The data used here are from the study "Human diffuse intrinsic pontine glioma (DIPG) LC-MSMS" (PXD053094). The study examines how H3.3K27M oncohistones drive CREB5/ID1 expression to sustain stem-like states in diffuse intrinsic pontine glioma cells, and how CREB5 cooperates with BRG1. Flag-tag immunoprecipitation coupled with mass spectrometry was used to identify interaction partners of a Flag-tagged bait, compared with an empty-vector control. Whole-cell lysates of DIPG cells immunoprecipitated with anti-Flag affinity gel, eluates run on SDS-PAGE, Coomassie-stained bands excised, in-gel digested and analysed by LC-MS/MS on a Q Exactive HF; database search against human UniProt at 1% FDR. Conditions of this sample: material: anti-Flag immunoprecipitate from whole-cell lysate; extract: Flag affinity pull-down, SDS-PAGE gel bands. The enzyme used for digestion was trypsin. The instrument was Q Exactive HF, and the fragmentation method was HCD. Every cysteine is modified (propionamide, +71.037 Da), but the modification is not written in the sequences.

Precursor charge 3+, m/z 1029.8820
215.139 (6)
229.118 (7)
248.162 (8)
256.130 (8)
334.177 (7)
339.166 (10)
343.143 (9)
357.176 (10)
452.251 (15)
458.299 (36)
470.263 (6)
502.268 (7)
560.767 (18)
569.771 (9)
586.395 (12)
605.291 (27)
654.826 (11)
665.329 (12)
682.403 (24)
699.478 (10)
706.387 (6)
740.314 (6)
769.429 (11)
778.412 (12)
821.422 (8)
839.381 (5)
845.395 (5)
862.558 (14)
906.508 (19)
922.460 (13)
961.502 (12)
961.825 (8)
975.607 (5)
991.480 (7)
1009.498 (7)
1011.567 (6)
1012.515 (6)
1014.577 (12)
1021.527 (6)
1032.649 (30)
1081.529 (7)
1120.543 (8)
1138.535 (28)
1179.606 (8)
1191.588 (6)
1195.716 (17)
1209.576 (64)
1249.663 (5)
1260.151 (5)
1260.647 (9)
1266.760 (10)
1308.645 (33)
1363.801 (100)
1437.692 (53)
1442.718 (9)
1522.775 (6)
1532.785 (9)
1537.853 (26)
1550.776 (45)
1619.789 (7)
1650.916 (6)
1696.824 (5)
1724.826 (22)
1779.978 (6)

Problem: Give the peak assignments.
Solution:
  248.162 y2 +TK
  458.299 y4 +PI
  586.395 y5 +K
  699.478 y6 +L
  1032.649 y9 +GLY
  1195.716 y10 +Y
  1266.760 y11 +A
  1363.801 y12 +P
  682.403 y12 2+
  1537.853 y13 +C
  769.429 y13 2+
  1650.916 y14 +L
  1779.978 y15 +E
  1260.151 y22 2+
  256.130 b3 +(+42.01)-AAA
  357.176 b4 +T
  470.263 b5 +I
  706.387 b7 +VH
  821.422 b8 +D
  922.460 b9 +T
  1009.498 b10 +S
  1138.535 b11 +E
  569.771 b11 2+
  1209.576 b12 +A
  605.291 b12 2+
  1308.645 b13 +V
  654.826 b13 2+
  1437.692 b14 +E
  1550.776 b15 +L
  1724.826 b16 +C
  339.166 b4-H2O
  452.251 b5-H2O
  991.480 b10-H2O
  1120.543 b11-H2O
  560.767 b11-H2O 2+
  1532.785 b15-H2O
  1522.775 a15
  1696.824 a16
  215.139 int(TI)
  229.118 int(VE)
  334.177 int(YGL)
  343.143 int(CPA)
  502.268 int(PAYGL)
  665.329 int(PAYGLY)
  1260.647 y22 2+ isotope

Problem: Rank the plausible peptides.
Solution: (+42.01)-AAATIVHDTSEAVELCPAYGLYLKPITK
Match probability: 99%

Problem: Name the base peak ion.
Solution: The peak at m/z 1363.801 comes from y12, that is, the last 12 residues (PAYGLYLKPITK), charge 1+.

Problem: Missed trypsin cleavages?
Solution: None present.

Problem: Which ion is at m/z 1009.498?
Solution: The m/z 1009.498 peak is b10, meaning the first 10 residues (AAATIVHDTS), charge 1+.